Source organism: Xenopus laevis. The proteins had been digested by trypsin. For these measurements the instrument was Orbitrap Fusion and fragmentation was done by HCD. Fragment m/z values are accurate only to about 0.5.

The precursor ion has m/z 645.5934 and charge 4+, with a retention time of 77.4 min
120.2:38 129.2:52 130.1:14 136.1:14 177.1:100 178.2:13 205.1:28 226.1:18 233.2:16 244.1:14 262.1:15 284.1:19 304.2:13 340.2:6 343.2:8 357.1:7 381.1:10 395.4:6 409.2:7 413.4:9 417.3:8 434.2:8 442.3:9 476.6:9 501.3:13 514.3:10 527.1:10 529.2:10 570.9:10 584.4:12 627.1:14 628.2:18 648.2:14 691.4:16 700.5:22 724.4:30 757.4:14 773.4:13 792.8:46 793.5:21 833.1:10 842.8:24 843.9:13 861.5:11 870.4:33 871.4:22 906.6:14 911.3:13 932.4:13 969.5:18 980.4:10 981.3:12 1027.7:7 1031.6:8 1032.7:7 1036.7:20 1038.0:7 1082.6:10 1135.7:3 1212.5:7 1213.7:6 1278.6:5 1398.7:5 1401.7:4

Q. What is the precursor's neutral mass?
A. The m/z less the proton mass (1.00728), all multiplied by 4, is 2578.344 Da.

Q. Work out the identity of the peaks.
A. 120.2 [immonium F], 129.2 [y1-H2O], 177.1 [a2], 205.1 [b2], 244.1 [b3-H2O], 262.1 [b3], 284.1 [y2], 409.2 [b4], 527.1 [y4], 570.9 [b16 3+], 628.2 [y5], 724.4 [y19 3+], 757.4 [y6], 773.4 [y20 3+], 792.8 [y21 3+], 842.8 [y15 2+], 870.4 [y7], 871.4 [y7 13C], 906.6 [y16 2+], 969.5 [y8], 980.4 [y17 2+], 1036.7 [y18 2+], 1082.6 [b10], 1212.5 [y10], 1213.7 [y10 13C], 1398.7 [y12]

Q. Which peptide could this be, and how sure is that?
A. {"GFGFVLFKDAVSVDKVLETNEHK": "near certain, 99%"}

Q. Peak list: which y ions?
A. y2, y4, y5, y6, y7, y8, y10, y12, y15, y16, y17, y18, y19, y20 and y21.